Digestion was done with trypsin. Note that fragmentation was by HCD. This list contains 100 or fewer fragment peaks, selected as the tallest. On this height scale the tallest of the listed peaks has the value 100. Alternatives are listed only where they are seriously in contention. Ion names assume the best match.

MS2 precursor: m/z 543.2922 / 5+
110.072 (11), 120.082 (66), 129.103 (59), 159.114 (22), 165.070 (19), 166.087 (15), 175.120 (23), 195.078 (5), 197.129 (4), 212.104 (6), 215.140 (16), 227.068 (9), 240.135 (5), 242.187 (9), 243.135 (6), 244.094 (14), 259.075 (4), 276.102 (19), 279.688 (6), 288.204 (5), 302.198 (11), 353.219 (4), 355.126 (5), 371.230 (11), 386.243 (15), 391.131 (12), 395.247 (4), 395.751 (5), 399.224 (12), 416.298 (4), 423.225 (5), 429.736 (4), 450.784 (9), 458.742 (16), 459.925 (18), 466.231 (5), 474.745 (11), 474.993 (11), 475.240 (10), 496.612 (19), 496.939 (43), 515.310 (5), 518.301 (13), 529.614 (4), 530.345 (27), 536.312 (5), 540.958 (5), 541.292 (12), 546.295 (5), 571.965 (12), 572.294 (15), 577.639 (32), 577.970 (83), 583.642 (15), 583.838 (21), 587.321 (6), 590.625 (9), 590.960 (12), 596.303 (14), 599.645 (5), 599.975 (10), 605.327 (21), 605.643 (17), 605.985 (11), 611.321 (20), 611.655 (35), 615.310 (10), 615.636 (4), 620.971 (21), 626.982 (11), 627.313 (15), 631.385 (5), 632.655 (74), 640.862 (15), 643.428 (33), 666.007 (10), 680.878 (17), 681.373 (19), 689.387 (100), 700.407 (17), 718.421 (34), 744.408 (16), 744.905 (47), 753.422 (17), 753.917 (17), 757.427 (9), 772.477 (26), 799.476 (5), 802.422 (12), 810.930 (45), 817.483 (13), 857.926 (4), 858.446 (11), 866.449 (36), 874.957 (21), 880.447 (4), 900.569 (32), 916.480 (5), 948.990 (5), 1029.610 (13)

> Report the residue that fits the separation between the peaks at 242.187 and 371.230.
The observed gap, 129.043, agrees with the residue mass of glutamate (E), 129.043.

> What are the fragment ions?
{"110.072": "Imm-H", "120.082": "Imm-F", "175.120": "y1+", "212.104": "int. PN", "215.140": "int. EL-CO", "242.187": "b2+", "243.135": "int. EL", "244.094": "int. QD", "276.102": "int. M[+15.9949]Q", "288.204": "y2+", "353.219": "b3-H2O+", "371.230": "b3+", "391.131": "int. M[+15.9949]QD", "416.298": "y3+", "450.784": "y7++", "459.925": "y11+++", "515.310": "y8++", "518.301": "int. KELF", "530.345": "y4+", "540.958": "y13+++", "583.642": "y14+++", "583.838": "y9++", "631.385": "b5+", "632.655": "y15+++", "640.862": "y10++", "643.428": "y5+", "680.878": "y11-NH3++", "689.387": "y11++", "700.407": "b6-H2O+", "718.421": "b6+", "744.408": "y12-H2O++", "744.905": "y12-NH3++", "753.422": "y12++", "772.477": "y6+", "799.476": "b7-H2O+", "802.422": "y13-NH3++", "810.930": "y13++", "817.483": "b7+", "866.449": "y14-NH3++", "874.957": "y14++", "900.569": "y7+", "1029.610": "y8+"}

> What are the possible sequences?
#1 IKELFSVM[+15.9949]QDQPNHEKELNKIR (prob. 0.99)

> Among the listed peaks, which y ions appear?
y1, y2, y3, y4, y5, y6, y7, y8, y9, y10, y11, y12, y13, y14 and y15.

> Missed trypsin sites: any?
Missed cleavage count: 3; located after K2, K16 and K20.

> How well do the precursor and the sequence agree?
theoretical_mz=543.2886; error=+6.7 ppm.

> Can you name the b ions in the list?
b2, b3, b5, b6 and b7.